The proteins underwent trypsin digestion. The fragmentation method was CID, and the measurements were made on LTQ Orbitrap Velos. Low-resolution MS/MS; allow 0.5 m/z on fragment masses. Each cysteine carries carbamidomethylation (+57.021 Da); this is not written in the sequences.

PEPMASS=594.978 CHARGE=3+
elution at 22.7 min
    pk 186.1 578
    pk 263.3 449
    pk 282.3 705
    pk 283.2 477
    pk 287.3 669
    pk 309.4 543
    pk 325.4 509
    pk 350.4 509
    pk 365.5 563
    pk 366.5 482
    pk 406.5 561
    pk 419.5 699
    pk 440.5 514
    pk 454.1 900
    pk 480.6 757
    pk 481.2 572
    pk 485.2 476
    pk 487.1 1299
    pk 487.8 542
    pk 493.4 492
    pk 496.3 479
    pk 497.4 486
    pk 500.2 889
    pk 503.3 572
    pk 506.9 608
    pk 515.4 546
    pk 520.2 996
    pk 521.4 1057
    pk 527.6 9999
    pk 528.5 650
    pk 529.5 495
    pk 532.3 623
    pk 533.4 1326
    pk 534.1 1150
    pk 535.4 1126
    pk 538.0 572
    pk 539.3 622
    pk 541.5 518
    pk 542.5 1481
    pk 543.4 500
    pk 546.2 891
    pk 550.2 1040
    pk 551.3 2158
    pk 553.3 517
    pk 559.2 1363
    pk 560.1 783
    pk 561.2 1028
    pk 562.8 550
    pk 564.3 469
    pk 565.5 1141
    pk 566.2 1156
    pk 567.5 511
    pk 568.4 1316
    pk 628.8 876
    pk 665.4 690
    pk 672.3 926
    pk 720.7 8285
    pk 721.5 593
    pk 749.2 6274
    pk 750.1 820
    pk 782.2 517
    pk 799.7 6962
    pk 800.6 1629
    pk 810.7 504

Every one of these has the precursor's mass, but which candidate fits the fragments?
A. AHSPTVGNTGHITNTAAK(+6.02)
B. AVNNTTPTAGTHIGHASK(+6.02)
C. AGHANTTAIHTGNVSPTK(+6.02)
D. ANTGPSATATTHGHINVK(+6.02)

The answer is D, ANTGPSATATTHGHINVK(+6.02). Matched b and y ions: 2 for A, 5 for B, 4 for C and 12 for D.

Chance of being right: 99%
Peaks accounted for: 186.1 [b2], 287.3 [b3], 487.1 [b11²⁺], 506.9 [y9²⁺], 533.4 [y10-H2O²⁺ or y16³⁺], 542.5 [y10²⁺], 628.8 [y12²⁺], 672.3 [y13²⁺ or a8], 720.7 [y14²⁺], 749.2 [y15²⁺], 799.7 [y16²⁺]